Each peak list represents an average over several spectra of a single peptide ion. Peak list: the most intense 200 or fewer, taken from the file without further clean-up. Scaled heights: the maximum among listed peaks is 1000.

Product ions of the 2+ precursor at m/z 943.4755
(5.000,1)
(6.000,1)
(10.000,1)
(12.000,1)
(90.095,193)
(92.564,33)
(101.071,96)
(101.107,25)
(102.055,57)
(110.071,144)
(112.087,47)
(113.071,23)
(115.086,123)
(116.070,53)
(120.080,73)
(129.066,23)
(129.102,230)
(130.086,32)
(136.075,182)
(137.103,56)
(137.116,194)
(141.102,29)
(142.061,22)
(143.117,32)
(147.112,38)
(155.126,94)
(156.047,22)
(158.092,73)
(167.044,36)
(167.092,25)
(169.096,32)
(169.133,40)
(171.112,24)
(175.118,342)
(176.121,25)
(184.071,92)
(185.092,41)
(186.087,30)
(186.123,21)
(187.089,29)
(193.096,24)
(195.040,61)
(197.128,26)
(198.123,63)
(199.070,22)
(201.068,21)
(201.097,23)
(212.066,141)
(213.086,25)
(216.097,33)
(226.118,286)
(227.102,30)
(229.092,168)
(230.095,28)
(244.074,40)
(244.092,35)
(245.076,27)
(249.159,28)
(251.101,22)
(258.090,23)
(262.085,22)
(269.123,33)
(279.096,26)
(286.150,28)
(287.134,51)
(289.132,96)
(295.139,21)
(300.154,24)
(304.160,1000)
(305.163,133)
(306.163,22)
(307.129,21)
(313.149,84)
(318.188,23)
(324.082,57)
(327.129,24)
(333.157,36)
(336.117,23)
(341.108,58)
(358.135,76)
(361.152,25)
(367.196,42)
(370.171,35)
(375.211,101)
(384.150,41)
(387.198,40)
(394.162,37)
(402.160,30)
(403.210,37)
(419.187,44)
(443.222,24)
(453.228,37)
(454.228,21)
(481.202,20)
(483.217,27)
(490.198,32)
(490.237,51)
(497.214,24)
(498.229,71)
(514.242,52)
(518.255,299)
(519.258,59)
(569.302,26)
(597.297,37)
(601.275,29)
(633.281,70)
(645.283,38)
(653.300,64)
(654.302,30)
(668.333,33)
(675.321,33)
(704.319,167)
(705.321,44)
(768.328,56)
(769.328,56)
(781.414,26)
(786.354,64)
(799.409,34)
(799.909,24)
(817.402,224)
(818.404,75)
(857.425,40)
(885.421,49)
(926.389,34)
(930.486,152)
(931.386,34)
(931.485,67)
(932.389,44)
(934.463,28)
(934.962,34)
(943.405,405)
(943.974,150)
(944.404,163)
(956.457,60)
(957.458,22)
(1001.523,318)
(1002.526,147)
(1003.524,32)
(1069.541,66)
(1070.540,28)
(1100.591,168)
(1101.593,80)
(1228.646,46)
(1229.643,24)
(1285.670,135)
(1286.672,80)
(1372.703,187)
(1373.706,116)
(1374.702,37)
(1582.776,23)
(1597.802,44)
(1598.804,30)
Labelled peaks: 175.118: y_1 +R, 304.160: y_2 +E, 419.187: y_3 +D, 518.255: y_4 +V, 633.281: y_5 +D, 704.319: y_6 +A, 817.402: y_7 +I, 930.486: y_8 +I, 1001.523: y_9 +A, 1100.591: y_10 +V, 1228.646: y_11 +Q, 1285.670: y_12 +G, 1372.703: y_13 +S, 1597.802: y_15 +PQ, 799.409: y_15²⁺, 186.123: b_2 +KG, 289.132: b_3 +C, 514.242: b_5 +PQ, 601.275: b_6 +S, 786.354: b_8 +GQ, 885.421: b_9 +V, 956.457: b_10 +A, 1069.541: b_11 +I, 1582.776: b_16, 158.092: y_1-NH3, 286.150: y_2-H2O, 287.134: y_2-NH3, 402.160: y_3-NH3, 169.096: b_2-NH3, 497.214: b_5-NH3, 101.107: a_1, 857.425: a_9, 934.463: prec-H2O²⁺, 143.117: int. VA-CO, 171.112: int. VA, 186.087: int. GQ, 198.123: int. PQ-CO, 201.068: int. CP, 216.097: int. QS, 226.118: int. PQ, 245.076: int. DE, 258.090: int. GCP, 295.139: int. PQS-H2O, 300.154: int. IAD, 313.149: int. PQS, 370.171: int. PQSG, 498.229: int. PQSGQ, 597.297: int. PQSGQV, 101.071: imm. Q, 102.055: imm. E, 112.087: imm. R-NH3, 176.121: y_1 isotope, 305.163: y_2 isotope, 306.163: y_2 2nd isotope, 519.258: y_4 isotope, 705.321: y_6 isotope, 799.909: y_15²⁺ isotope, 818.404: y_7 isotope, 931.485: y_8 isotope, 934.962: prec-H2O²⁺ isotope, 957.458: b_10 isotope, 1002.526: y_9 isotope, 1003.524: y_9 2nd isotope, 1070.540: b_11 isotope, 1101.593: y_10 isotope, 1229.643: y_11 isotope, 1286.672: y_12 isotope, 1373.706: y_13 isotope, 1374.702: y_13 2nd isotope, 1598.804: y_15 isotope
Sequences that fit: {"KGCPQSGQVAIIADVDER": "99%"}
Modifications: none
Backbone bonds with an ion: 15 of 17
Protein: Phytase AppA (appA, P07102)
Location: 97-114
Protein's organism: Escherichia coli
Order taken from the database: K1-G2, P4-Q5

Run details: Sample origin: Escherichia coli. The fragmentation method was HCD.